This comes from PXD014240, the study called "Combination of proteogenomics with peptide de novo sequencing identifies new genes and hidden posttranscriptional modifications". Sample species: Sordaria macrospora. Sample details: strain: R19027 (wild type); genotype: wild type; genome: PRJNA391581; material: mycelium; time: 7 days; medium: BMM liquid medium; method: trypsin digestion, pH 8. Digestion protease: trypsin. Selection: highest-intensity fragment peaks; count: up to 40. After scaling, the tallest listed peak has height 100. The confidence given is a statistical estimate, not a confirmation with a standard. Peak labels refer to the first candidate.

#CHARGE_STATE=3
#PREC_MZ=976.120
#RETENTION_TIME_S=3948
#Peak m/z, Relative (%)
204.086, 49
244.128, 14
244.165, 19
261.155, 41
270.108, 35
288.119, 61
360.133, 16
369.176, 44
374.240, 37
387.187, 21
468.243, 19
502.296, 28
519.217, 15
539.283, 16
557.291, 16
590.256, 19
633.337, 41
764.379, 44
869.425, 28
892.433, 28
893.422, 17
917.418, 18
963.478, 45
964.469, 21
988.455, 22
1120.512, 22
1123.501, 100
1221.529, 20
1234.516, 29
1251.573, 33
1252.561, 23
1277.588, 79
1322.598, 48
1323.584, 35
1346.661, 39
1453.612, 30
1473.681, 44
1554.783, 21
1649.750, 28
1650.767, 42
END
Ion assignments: y2 (261.155), y3 (374.240), y4 (502.296), y5 (633.337), y6 (764.379), y7 (892.433), y8 (963.478), y9 (1123.501), y10 (1251.573), y11 (1322.598), y14 (1649.750), b3 (288.119), b4 (387.187), b6 (557.291), b13 (1277.588), y2-NH3 (244.128), y10-NH3 (1234.516), b3-H2O (270.108), b4-H2O (369.176), b5-H2O (468.243), b6-H2O (539.283), b18-H2O^2 (893.422), internal AQC[Carbamidomethyl] (360.133), y14 13C (1650.767)
Leading candidate: GETVVAMASMGKDPVMAQC[Carbamidomethyl]AQMMQLNK
Reliability: 0.99
Close rivals: none found
PTMs: carbamidomethylation on C19
Elemental formula: C119H204N34O39S6
Source protein: Rieske domain-containing protein (SMACR_09295, A0A8S9A1D5)
Position in protein: 552-578
Species: Sordaria macrospora
Neutral mass: 2925.338 Da
Order not shown by the fragments: G1-T3, V5-A6, M7-D13, P14-M16, N26-K27